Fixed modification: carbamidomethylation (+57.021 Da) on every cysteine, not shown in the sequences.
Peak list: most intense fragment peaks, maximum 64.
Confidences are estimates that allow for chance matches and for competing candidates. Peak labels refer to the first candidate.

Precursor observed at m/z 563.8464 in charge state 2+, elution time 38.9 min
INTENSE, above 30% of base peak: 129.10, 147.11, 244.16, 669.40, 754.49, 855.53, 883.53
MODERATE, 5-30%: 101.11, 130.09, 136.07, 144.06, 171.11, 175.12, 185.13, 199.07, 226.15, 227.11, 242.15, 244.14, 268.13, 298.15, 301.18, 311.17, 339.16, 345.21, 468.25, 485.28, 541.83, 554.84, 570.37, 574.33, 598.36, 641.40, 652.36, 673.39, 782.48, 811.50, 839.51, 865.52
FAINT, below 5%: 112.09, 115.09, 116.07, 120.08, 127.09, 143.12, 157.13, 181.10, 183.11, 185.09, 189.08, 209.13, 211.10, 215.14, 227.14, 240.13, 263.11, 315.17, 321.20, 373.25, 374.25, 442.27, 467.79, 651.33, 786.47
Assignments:
* 244.16 = y2
* 669.40 = b7
* 129.10 = y1-18
* 855.53 = a9
* 147.11 = y1
* 754.49 = a8
* 883.53 = b9
* 130.09 = y1-17
* 226.15 = y2-18
* 782.48 = b8
* 641.40 = a7
* 598.36 = b6
* 227.11 = b2-17
* 570.37 = a6
* 865.52 = b9-18
* 554.84 = parent-18^2+
* 485.28 = b5
* 298.15 = b3-17
* 244.14 = b2
* 468.25 = b5-17
* 345.21 = y3
* 171.11 = internal LG
* 101.11 = imm K
* 242.15 = internal ALG
* 185.13 = internal AL
* 157.13 = internal AL-28
* 143.12 = internal LG-28
* 227.14 = y2-17
* 442.27 = b9^2+
* 215.14 = internal LT
* 315.17 = b3
* 112.09 = imm R-17
Proposed sequence: SRALGIALTPK - 0.99
Chemical formula: C50H91N15O14 | Mass error: -7.8 ppm | Matched intensity: 78% | Bond coverage: 8 of 10 | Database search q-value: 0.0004 | Species: Streptomyces coelicolor | Observed mass: 1125.678 Da | Residues whose order the peaks leave open: S1-R2, L4-G5

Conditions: The sample comes from Streptomyces coelicolor A3(2). The sample: strain: A3(2); material: 70S ribosome fraction; genotype: wblC deletion mutant; treatment: tetracycline; dose: 0.25 µg/ml; time: 2 h. Protease used: trypsin. Instrument and fragmentation method: Q Exactive, HCD.